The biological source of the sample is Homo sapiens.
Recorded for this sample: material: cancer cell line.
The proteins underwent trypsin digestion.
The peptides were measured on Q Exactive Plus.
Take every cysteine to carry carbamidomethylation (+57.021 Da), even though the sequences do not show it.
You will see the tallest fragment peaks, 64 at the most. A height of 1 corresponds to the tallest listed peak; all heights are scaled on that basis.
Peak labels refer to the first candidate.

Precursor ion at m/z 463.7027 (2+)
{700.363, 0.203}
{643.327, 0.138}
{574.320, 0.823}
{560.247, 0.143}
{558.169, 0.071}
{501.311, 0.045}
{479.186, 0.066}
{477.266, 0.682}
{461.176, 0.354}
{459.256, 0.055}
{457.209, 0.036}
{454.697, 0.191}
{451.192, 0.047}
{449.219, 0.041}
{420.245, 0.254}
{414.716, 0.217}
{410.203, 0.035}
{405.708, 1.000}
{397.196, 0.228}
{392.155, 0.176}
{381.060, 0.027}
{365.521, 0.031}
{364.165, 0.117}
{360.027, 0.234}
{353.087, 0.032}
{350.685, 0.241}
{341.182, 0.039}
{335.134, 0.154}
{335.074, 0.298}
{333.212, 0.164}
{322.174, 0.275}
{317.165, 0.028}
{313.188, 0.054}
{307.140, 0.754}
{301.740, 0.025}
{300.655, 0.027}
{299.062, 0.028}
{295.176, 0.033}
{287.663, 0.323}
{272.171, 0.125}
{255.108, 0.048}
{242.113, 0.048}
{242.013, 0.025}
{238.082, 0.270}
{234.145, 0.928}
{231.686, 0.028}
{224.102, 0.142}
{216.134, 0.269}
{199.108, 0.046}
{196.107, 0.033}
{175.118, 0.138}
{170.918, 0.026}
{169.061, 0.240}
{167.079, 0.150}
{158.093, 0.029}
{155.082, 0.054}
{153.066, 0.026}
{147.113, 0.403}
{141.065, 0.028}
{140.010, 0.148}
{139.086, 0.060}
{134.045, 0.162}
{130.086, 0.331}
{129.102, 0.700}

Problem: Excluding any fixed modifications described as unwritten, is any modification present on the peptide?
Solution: Yes, the peptide is modified: phosphorylation on S3.

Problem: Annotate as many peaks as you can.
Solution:
- 147.113: y1 +K
- 234.145: y2 +S
- 333.212: y3 +V
- 420.245: y4 +S
- 477.266: y5 +G
- 574.320: y6 +P
- 287.663: y6^2
- 353.087: b3 +QGS[Phospho]
- 129.102: y1-18
- 130.086: y1-17
- 216.134: y2-18
- 459.256: y5-18
- 322.174: y7-98^2
- 700.363: y8-98
- 350.685: y8-98^2
- 169.061: b2-17
- 255.108: b3-98
- 335.074: b3-18
- 158.093: a2
- 414.716: p-98^2
- 454.697: p-18^2
- 155.082: internal-PG
- 224.102: internal-PGS-18
- 242.113: internal-PGS
- 341.182: internal-PGSV

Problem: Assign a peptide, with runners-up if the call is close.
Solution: QGS[Phospho]PGSVSK
Conf.: 99%